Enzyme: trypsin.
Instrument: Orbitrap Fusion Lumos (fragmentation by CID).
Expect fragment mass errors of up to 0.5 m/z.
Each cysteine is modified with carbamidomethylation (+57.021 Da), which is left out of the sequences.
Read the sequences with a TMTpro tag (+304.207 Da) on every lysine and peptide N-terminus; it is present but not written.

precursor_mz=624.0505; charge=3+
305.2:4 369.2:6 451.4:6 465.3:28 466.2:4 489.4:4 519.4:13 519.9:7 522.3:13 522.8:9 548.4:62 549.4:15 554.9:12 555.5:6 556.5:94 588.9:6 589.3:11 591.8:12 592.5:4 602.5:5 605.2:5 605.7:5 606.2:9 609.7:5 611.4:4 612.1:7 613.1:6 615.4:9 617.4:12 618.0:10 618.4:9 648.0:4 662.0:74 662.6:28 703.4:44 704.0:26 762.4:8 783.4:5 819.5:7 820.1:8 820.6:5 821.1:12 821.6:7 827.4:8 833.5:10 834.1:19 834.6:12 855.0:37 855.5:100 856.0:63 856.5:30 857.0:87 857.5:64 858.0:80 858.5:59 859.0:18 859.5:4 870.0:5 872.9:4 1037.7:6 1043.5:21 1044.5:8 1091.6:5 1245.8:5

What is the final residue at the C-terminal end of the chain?
Lysine, symbol K.

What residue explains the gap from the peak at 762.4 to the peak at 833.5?
Between the peaks lies a gap of 71.1, matching alanine (A), for which the residue mass is 71.0.

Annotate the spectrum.
* 662.0 = b7^2+
* 548.4 = y2
* 703.4 = y8^2+
* 465.3 = b1
* 549.4 = y2 iso1
* 519.4 = y4^2+
* 554.9 = y5^2+
* 618.0 = parent-H2O^3+
* 833.5 = b5
* 762.4 = b4
* 1037.7 = y4
* 451.4 = y1
* 611.4 = y6^2+
* 466.2 = b1 iso1

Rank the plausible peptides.
CPSLAGKPK
Match probability: 99%

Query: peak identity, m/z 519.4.
The peak at m/z 519.4 is y4^2+: the last 4 residues (GKPK), charge 2+.

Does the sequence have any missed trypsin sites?
None.

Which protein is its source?
Caspase-8 (CASP8, Q14790), residues 345 to 353.

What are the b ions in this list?
b1, b4, b5 and b7.